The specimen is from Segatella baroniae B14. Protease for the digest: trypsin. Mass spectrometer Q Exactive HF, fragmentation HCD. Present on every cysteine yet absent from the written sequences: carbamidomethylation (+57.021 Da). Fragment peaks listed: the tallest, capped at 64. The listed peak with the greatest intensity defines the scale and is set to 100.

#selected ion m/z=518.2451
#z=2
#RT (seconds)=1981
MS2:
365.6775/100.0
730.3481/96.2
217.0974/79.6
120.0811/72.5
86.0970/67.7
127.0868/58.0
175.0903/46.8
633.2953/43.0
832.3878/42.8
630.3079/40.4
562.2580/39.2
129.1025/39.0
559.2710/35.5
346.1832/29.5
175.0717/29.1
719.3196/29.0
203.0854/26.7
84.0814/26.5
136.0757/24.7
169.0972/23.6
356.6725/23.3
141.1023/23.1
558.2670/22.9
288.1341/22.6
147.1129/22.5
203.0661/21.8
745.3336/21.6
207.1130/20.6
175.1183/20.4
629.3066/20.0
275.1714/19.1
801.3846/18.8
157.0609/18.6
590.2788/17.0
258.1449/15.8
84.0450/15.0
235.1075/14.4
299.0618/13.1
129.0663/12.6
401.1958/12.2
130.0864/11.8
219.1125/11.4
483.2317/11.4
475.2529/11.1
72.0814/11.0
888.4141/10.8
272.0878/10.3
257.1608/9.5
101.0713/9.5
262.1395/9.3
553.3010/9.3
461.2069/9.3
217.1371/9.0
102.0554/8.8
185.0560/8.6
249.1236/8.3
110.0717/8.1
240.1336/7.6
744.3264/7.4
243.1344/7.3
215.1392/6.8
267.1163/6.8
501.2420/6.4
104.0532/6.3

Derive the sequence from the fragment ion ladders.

For precursor m/z 518.2451 and charge 2+: neutral mass 1034.476 Da.

y fragments, read from the C-terminus, starting with one water and one proton (19.018):
y1 175.1183: +156.1005 = R
y3 346.1832: +171.0649 = a gap that may be G + N (this step gives no order)
y4 461.2069: +115.0237 = D
y5 562.2580: +101.0511 = T
y6 633.2953: +71.0373 = A
y7 730.3481: +97.0528 = P
y8 801.3846: +71.0365 = A
y9 888.4141: +87.0295 = S
Gap between the last y ion and the whole peptide (MH+): 147.07 = F

Putting the steps together: FSAPATD[171.0649]R. This is not a full sequence.

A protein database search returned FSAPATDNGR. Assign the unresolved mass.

NG accounts for the 171.0649 gap (calc. 171.064).
Its calculated mass is 1034.478 Da, and the precursor gives 1034.476.

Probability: 0.99
Fragment assignments:
mz,ion
175.1183,y1
346.1832,y3
461.2069,y4
562.2580,y5
633.2953,y6
730.3481,y7
365.6775,y7²⁺
801.3846,y8
401.1958,y8²⁺
888.4141,y9
235.1075,b2
356.6725,y7-H2O²⁺
217.0974,b2-H2O
288.1341,b3-H2O
207.1130,a2
240.1336,internal-APA
120.0811,imm F